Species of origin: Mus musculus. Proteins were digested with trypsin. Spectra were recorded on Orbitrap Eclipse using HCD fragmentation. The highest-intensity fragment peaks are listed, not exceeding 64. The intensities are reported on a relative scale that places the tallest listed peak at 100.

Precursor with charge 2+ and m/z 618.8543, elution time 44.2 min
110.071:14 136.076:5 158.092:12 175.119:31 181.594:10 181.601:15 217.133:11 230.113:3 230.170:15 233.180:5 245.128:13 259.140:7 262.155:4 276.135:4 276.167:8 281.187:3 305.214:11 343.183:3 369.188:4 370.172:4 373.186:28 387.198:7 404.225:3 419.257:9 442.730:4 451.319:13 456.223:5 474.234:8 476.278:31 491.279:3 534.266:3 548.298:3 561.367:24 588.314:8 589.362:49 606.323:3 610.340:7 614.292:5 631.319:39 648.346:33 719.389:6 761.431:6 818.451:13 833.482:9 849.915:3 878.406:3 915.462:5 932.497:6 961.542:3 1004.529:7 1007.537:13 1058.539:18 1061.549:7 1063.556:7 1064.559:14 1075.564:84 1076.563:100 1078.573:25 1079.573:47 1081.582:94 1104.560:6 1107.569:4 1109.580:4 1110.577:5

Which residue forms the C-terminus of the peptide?
That is arginine (R).

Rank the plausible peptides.
[+304.2071]-NGIPFQTR [99%]

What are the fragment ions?
b3 589.362, y5-NH3 631.319, y5 648.346, y1 175.119, b2 476.278, int. PFQ 373.186, a3 561.367, y7 818.451, y1-NH3 158.092, intact tag 305.214, b5 833.482, b1 419.257, int. PFQT 474.234, y2 276.167, parent-NH3++ 610.340, y2-NH3 259.140, y3-NH3 387.198, y6 761.431, y3 404.225, y4-NH3 534.266, b6 961.542

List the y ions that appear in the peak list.
y1, y2, y3, y5, y6 and y7.

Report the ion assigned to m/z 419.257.
m/z 419.257 represents b1, namely the first residue (N), charge 1+.

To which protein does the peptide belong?
Glutathione S-transferase theta-2 (Gstt2, Q61133), residues 24 to 31.

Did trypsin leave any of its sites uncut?
None present.